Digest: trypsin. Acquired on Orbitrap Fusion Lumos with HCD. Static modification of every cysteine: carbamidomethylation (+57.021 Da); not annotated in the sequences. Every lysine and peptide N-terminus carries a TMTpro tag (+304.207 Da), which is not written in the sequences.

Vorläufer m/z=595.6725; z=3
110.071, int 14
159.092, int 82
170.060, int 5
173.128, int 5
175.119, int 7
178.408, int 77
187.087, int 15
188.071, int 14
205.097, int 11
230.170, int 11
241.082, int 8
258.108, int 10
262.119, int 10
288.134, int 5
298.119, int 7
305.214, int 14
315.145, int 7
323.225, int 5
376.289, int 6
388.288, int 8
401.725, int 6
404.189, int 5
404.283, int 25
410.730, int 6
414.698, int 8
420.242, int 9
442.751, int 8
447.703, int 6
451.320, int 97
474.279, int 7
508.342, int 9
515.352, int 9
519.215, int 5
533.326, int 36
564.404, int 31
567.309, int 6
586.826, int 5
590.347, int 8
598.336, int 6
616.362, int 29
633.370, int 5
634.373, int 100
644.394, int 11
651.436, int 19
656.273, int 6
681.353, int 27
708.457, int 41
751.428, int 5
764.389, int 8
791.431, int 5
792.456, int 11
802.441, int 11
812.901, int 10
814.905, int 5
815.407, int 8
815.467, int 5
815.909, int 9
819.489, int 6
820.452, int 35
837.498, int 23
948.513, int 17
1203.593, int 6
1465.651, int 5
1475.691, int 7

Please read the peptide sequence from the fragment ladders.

The neutral mass calculated from the precursor m/z 595.6725 and charge 3+ is 1783.996 Da.

From a start of water plus a proton (19.018), the y ions read from the C-terminal end:
y1 451.320: +432.302 = K(+304.21)
y2 564.404: +113.084 = L/I
y3 651.436: +87.032 = S
y4 708.457: +57.021 = G
y5 837.498: +129.041 = E
From the final y ion to the full peptide (MH+): 947.50 = an open gap

b series, N-terminal residue first, counted from a proton (1.007):
b1 404.283: +403.276 = V with the terminal +304.21
b2 533.326: +129.043 = E
b3 634.373: +101.047 = T
b4 820.452: +186.079 = W
b5 948.513: +128.061 = Q

The matched peptide is VETWQEGSLK, calculated mass 1783.997 Da. Note that the steps do not separate L from I.

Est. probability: 99%
Marked peaks: 159.092 (immonium W); 258.108 (int QE); 288.134 (int TW); 305.214 (tag ion); 315.145 (int WQ); 376.289 (a1); 404.283 (b1); 451.320 (y1); 474.279 (y6-H2O²⁺); 533.326 (b2); 564.404 (y2); 616.362 (b3-H2O); 634.373 (b3); 651.436 (y3); 708.457 (y4); 792.456 (a4); 802.441 (b4-H2O); 819.489 (y5-H2O); 820.452 (b4); 837.498 (y5); 948.513 (b5); 1203.593 (b8-H2O)